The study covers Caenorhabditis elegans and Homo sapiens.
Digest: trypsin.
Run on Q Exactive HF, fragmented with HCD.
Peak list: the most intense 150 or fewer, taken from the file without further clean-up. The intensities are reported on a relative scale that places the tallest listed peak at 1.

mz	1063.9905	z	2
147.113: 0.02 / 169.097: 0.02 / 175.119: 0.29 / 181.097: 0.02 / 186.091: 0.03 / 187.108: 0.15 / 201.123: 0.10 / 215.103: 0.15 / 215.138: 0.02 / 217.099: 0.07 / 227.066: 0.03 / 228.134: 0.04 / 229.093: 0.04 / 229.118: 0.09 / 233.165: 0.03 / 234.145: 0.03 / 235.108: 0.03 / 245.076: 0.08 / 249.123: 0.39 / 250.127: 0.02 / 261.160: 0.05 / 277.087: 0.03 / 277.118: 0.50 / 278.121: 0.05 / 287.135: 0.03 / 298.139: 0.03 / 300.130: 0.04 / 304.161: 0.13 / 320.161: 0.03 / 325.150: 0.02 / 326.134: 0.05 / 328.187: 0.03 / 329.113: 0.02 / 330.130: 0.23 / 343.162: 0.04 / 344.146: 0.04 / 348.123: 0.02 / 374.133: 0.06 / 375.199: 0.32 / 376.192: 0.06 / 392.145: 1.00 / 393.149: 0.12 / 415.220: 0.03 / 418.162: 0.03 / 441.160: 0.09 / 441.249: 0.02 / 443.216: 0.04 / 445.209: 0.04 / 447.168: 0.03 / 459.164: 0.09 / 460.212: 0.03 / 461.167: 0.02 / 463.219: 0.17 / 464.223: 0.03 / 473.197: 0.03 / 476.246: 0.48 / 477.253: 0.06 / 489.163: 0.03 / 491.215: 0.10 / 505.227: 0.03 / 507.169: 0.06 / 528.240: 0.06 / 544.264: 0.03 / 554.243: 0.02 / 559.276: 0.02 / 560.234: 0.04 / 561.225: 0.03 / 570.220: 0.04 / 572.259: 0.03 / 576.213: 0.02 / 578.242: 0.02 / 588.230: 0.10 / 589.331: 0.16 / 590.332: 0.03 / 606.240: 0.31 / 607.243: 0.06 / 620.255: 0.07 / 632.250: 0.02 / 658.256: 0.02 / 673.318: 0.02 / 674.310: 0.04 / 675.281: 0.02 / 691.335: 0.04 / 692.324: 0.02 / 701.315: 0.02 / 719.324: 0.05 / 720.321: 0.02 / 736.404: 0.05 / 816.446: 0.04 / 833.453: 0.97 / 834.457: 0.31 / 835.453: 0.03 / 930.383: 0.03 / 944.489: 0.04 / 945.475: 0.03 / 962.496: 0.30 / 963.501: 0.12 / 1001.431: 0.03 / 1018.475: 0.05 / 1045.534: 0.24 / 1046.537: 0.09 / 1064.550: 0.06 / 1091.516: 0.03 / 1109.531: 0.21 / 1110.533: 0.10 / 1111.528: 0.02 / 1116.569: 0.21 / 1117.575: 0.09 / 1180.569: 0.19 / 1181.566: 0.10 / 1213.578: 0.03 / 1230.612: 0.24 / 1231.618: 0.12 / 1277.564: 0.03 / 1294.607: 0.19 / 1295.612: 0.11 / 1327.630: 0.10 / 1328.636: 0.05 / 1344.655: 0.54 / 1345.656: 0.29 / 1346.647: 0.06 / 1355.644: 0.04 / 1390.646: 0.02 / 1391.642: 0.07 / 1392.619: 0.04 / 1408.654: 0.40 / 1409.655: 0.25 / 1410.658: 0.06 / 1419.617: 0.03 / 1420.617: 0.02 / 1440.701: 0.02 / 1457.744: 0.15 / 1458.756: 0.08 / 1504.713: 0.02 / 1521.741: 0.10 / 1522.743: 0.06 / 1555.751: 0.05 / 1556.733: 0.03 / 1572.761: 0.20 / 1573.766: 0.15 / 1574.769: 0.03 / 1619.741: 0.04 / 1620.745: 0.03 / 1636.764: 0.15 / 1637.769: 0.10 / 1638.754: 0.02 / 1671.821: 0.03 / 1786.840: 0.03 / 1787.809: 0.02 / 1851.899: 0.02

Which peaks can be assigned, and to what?
y(1) 175.119, y(2) 304.161, y(3) 375.199, y(4) 476.246, y(5) 589.331, y(6) 736.404, y(7) 833.453, y(8) 962.496, y(9) 1109.531, y(10) 1180.569, y(11) 1294.607, y(12) 1408.654, y(13) 1521.741, y(14) 1636.764, b(2) 277.118, b(3) 392.145, b(4) 491.215, b(5) 606.240, b(6) 719.324, y(2)-NH3 287.135, y(8)-H2O 944.489, y(8)-NH3 945.475, y(9)-CH4SO 1045.534, y(9)-H2O 1091.516, y(10)-CH4SO 1116.569, y(11)-CH4SO 1230.612, y(12)-CH4SO 1344.655, y(12)-H2O 1390.646, y(13)-CH4SO 1457.744, y(13)-NH3 1504.713, y(14)-CH4SO 1572.761, y(14)-NH3 1619.741, b(3)-H2O 374.133, b(5)-H2O 588.230, b(6)-H2O 701.315, b(8)-NH3 930.383, b(9)-NH3 1001.431, a(2) 249.123, a(4) 463.219, a(5) 578.242, a(6) 691.335, int. DV-CO 187.108, int. DI-CO 201.123, int. DV 215.103, int. LT 215.138, int. ED-H2O 227.066, int. IN 228.134, int. NN 229.093, int. DI 229.118, int. FL-CO 233.165, int. ED 245.076, int. FL 261.160, int. M[+15.9949]E 277.087, int. NNA 300.130, int. EDV-H2O 326.134, int. VDI 328.187, int. DVD 330.130, int. DIN 343.162, int. EDV 344.146, int. AM[+15.9949]E 348.123, int. LTAE 415.220, int. DVDI 443.216, int. NNAM[+15.9949] 447.168, a(2) M+1 250.127, b(2) M+1 278.121, b(3) M+1 393.149, a(4) M+1 464.223, y(4) M+1 477.253, y(5) M+1 590.332, b(5) M+1 607.243, b(6) M+1 720.321, y(7) M+1 834.457, y(7) M+2 835.453, y(8) M+1 963.501, y(9)-CH4SO M+1 1046.537, y(9) M+1 1110.533, y(9) M+2 1111.528, y(10)-CH4SO M+1 1117.575, y(10) M+1 1181.566, y(11)-CH4SO M+1 1231.618, y(11) M+1 1295.612, y(12)-CH4SO M+1 1345.656, y(12)-CH4SO M+2 1346.647, y(12) M+1 1409.655, y(12) M+2 1410.658, y(13)-CH4SO M+1 1458.756, y(13) M+1 1522.743, y(14)-CH4SO M+1 1573.766, y(14)-CH4SO M+2 1574.769, y(14)-NH3 M+1 1620.745, y(14) M+1 1637.769

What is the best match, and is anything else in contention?
FEDVDINNAM[+15.9949]EPFLTAER
Posterior probability: 0.99

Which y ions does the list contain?
y1, y2, y3, y4, y5, y6, y7, y8, y9, y10, y11, y12, y13 and y14.

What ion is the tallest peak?
The signal at m/z 392.145 corresponds to b(3), namely the first 3 residues (FED), charge 1+.

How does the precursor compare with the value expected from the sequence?
Calc. m/z 1063.9886, error +1.8 ppm.